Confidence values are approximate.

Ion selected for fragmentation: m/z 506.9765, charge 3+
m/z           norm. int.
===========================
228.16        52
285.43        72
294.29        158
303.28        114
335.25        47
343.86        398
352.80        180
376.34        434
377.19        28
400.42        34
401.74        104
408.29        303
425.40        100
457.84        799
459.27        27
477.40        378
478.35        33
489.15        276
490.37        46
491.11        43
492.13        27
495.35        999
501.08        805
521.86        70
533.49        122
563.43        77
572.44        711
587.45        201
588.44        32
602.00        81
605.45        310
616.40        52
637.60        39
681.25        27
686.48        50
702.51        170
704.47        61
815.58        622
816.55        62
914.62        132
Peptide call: (+229.16)-TEELIVQTK(+229.16)
Match confidence: 99%
Not ruled out: none found
Modified residues: a TMT 6/10/11-plex tag on the N-terminus and a TMT 6/10/11-plex tag on K9
Bonds covered: 5 of 8
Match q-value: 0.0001
Protein: Neurolysin, mitochondrial (NLN, Q9BYT8)
Residues: 61-69
Species: Homo sapiens
Peaks accounted for:
376.34  y1
477.40  y2
605.45  y3
704.47  y4
352.80  y4^2
702.51  b4
815.58  b5
408.29  b5^2
914.62  b6
457.84  b6^2
572.44  b8^2
587.45  y3-18
686.48  y4-18
563.43  b8-18^2
303.28  a1 or y3^2
501.08  precursor-18^3
377.19  y1 13C
478.35  y2 13C
816.55  b5 13C

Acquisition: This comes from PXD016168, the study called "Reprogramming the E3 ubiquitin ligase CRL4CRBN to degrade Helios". Origin (species): Homo sapiens. Sample details: run type: fraction series; strain: Jurkat; material: cells; health: T-cell acute lymphoblastic leukemia cell line; time: 4 hours; tmt channels: vehicle (DMSO) x3, ALV1 1 µM, ALV2 1 µM; fraction: 14. Protease: trypsin. Data were collected with CID fragmentation on Orbitrap Fusion Lumos. MS2 resolution: low (0.5 m/z tolerance).